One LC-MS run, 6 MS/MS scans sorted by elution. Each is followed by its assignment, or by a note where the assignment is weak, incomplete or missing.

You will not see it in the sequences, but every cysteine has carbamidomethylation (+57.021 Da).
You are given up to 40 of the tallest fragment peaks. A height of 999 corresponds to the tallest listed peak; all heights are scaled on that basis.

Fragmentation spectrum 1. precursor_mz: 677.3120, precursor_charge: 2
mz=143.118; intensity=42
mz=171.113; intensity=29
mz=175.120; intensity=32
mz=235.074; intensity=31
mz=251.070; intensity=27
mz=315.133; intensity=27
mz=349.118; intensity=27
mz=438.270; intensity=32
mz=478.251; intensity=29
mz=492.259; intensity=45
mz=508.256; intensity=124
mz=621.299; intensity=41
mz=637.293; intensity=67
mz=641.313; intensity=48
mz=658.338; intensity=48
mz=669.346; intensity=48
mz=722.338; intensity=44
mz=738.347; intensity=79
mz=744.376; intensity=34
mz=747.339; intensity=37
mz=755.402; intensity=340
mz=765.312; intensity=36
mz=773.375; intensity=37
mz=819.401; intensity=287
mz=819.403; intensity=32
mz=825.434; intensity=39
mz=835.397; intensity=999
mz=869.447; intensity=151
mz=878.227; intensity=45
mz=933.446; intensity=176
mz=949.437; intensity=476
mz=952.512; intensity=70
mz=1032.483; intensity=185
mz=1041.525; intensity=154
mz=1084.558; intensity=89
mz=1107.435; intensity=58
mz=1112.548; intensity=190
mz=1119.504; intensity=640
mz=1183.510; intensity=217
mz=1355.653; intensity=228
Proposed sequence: AVSM[+15.9949]NPTEGLM[+31.9898]R - probable, 90%
Matched peaks:
- y7, 835.397
- y10-64, 1119.504
- y8, 949.437
- y10, 1183.510
- y9-64, 1032.483
- y4, 508.256
- y6, 738.347
- y5, 637.293
- a2, 143.118
- y1, 175.120
- b2, 171.113
- SM[+15.9949]N internal, 349.118

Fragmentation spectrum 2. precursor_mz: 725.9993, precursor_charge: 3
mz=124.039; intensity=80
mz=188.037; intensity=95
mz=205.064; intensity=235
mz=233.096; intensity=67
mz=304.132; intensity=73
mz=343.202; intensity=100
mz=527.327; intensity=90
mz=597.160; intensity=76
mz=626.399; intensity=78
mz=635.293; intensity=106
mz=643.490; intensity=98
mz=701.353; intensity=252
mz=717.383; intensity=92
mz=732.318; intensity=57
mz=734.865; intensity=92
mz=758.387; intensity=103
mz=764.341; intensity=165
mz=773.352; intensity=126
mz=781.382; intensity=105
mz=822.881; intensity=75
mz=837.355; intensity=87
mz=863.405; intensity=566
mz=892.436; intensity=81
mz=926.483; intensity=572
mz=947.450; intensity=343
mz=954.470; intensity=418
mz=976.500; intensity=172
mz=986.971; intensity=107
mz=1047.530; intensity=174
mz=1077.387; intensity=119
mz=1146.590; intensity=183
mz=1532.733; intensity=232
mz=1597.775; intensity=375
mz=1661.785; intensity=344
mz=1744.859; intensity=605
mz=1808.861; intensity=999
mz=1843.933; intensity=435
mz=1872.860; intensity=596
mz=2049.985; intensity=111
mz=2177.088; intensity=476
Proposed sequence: GM[+15.9949]VFEEMQRPGTPM[+31.9898]YNIK - unlikely, 20%; GM[+15.9949]VFEEM[+31.9898]QRPGTPMYNIK - unlikely, 5%; anything else - likely, 75%
Matched peaks under the best match:
- y15, 1872.860
- y14(2+), 863.405
- b2, 205.064
- b3, 304.132

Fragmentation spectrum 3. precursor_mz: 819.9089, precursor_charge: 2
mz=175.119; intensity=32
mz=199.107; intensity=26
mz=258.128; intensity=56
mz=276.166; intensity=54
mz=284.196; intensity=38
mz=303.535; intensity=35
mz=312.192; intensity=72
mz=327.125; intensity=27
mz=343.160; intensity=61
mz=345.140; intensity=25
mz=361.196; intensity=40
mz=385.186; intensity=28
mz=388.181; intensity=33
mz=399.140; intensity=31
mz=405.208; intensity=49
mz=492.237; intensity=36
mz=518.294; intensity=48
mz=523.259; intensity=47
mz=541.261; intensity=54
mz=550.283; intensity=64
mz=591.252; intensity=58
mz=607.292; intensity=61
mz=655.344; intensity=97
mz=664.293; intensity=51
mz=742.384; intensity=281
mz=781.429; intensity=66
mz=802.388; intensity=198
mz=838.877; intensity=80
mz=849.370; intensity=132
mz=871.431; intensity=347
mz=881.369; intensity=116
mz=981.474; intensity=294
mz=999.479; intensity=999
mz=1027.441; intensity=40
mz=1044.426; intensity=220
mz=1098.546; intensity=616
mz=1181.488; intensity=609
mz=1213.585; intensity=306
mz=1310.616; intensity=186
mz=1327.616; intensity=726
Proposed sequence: [+27.9949]-VALNDVQESHLETR - probable, 85%; anything else - unlikely, 15%
Matched peaks:
- y8, 999.479
- y11, 1327.616
- y9, 1098.546
- y7, 871.431
- y10, 1213.585
- y8-18, 981.474
- y6, 742.384
- y5, 655.344
- b3, 312.192
- LND internal, 343.160
- y10(2+), 607.292
- y2, 276.166
- b5, 541.261
- y3, 405.208
- y4, 518.294
- a3, 284.196
- y3-17, 388.181
- y1, 175.119
- b2, 199.107
- QES internal, 345.140

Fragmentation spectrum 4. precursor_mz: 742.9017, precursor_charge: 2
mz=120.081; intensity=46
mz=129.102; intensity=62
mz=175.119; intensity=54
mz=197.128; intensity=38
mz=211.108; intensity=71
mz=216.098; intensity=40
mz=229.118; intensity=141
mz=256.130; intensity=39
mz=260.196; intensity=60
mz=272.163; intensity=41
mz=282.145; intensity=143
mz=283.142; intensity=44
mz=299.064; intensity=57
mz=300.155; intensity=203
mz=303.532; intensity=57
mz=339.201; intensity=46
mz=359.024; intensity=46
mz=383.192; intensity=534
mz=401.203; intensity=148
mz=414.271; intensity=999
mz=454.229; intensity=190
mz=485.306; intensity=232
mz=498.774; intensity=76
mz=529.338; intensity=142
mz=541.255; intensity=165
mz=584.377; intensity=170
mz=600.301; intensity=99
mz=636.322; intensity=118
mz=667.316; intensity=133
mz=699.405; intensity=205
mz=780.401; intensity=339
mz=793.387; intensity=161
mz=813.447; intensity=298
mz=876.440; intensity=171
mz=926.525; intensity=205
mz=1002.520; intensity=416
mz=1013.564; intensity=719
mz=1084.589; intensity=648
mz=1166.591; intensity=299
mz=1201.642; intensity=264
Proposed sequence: [+27.9949]-VTATASINDVAPGIK - probable, 90%
Matched peaks:
- y4, 414.271
- y10, 1013.564
- y11, 1084.589
- b4-18, 383.192
- y8, 813.447
- y5, 485.306
- y9, 926.525
- y7, 699.405
- b3, 300.155
- b5-18, 454.229
- y6, 584.377
- b6-18, 541.255
- b4, 401.203
- b3-18, 282.145
- b2, 229.118
- y10-17(2+), 498.774
- b2-18, 211.108
- y1-18, 129.102
- y2, 260.196
- APGI internal, 339.201
- a3, 272.163

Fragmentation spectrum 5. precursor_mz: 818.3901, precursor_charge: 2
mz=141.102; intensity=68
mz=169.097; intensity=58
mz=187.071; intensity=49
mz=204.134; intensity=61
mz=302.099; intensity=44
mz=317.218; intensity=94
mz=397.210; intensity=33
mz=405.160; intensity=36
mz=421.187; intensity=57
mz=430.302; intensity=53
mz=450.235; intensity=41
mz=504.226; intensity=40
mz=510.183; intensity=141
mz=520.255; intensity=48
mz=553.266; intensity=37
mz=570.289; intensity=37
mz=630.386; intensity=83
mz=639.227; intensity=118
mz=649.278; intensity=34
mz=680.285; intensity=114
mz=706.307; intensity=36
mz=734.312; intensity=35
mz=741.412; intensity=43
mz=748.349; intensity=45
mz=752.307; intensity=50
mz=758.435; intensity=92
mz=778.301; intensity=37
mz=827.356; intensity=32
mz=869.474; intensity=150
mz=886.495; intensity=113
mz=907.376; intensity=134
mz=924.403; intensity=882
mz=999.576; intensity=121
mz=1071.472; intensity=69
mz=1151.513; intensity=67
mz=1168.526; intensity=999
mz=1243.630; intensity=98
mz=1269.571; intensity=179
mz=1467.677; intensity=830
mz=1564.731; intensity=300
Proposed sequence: APPTTPFPFCVCNK - confident, 99%
Matched peaks:
- y9, 1168.526
- y7, 924.403
- y12, 1467.677
- y13, 1564.731
- y10, 1269.571
- y7-17, 907.376
- y5, 680.285
- y8, 1071.472
- a2, 141.102
- y9-17, 1151.513
- b2, 169.097
- y3, 421.187
- y4, 520.255
- PFPFCV internal, 748.349
- b5-18, 450.235
- PFCV internal, 504.226
- PFCVCN internal, 778.301
- PFC internal, 405.160
- PFPFC internal, 649.278
- PPTT internal, 397.210
- y6, 827.356

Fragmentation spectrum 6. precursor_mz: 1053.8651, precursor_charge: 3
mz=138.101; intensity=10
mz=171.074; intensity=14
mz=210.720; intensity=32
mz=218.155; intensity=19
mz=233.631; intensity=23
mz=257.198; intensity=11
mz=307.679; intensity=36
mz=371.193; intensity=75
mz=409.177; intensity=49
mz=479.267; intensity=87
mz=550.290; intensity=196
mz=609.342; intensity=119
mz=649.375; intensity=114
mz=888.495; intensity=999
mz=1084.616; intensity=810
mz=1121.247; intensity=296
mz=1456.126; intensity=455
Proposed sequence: VVGDVLANSTSVGM[+15.9949]APNTEESPVPAAVAGQFK with an M+1 precursor - possible, 60%; anything else - possible, 40%
Matched peaks:
- y9, 888.495
- y11, 1084.616
- y5, 550.290
- y6, 649.375
- y4, 479.267
- b4, 371.193

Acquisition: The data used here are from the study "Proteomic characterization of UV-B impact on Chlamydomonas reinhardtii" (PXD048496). Organism(s): Chlamydomonas reinhardtii. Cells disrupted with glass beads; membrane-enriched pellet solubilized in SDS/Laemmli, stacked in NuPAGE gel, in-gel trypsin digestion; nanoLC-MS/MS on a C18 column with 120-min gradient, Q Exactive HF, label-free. Sample conditions: material: cells, membrane-enriched pellet; treatment: control (UV-B blocked); time: 16 h; medium: High Salt Medium. The digest was prepared with trypsin. The mass spectrometer used for acquisition was Q Exactive HF.